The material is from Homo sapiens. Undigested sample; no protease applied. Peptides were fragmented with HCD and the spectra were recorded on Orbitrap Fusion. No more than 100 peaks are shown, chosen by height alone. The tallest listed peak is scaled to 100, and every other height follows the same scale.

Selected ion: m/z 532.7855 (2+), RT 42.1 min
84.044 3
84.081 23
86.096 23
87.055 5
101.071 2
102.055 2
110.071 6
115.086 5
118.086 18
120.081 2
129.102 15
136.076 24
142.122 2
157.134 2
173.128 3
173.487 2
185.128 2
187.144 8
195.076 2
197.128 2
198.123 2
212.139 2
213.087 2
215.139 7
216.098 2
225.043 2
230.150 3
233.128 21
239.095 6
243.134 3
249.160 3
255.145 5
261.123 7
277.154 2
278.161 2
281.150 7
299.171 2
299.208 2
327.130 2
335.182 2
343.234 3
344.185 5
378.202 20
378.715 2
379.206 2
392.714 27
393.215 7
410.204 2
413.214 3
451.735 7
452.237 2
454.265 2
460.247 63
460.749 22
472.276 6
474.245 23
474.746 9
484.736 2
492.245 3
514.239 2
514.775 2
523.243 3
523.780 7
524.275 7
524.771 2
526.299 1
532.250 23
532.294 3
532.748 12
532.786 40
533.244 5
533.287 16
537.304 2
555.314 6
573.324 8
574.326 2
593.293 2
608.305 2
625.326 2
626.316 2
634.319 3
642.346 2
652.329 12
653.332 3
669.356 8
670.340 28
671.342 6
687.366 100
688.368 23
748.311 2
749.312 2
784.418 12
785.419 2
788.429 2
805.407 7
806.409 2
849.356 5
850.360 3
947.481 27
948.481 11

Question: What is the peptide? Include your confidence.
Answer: KTLETNPYV - secure, 99%

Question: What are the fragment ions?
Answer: 687.37 [b6], 532.79 [precursor++], 670.34 [b6-NH3], 392.71 [b7++], 947.48 [b8], 136.08 [immonium Y], 86.10 [immonium L/I], 688.37 [b6 isotope], 84.08 [immonium K-NH3], 474.25 [b8++], 233.13 [internal-PY-CO], 378.20 [y3], 118.09 [y1], 533.29 [precursor++ isotope], 784.42 [b7], 948.48 [b8 isotope], 474.75 [b8++ isotope], 187.14 [internal-TL-CO], 669.36 [b6-H2O], 573.32 [b5], 215.14 [internal-TL], 524.28 [precursor-NH3++], 281.15 [y2], 523.78 [precursor-H2O++], 393.22 [b7++ isotope], 261.12 [internal-PY], 472.28 [b4], 671.34 [b6-NH3 isotope], 555.31 [b5-H2O], 87.06 [immonium N], 344.19 [b6++], 492.25 [y4], 343.23 [b3], 230.15 [b2], 243.13 [internal-LE], 84.04 [immonium E-H2O], 593.29 [y5], 379.21 [y3 isotope], 197.13 [internal-TL-H2O], 785.42 [b7 isotope], 335.18 [b6-H2O++], 216.10 [internal-TN], 102.06 [immonium E], 212.14 [b2-H2O], 454.27 [b4-H2O], 574.33 [b5 isotope]

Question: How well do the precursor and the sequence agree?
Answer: Referenced to the computed m/z of 532.7848, the error is +1.4 ppm.

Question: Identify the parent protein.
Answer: Mitochondrial inner membrane protease ATP23 homolog (ATP23, Q9Y6H3), residues 58 to 66.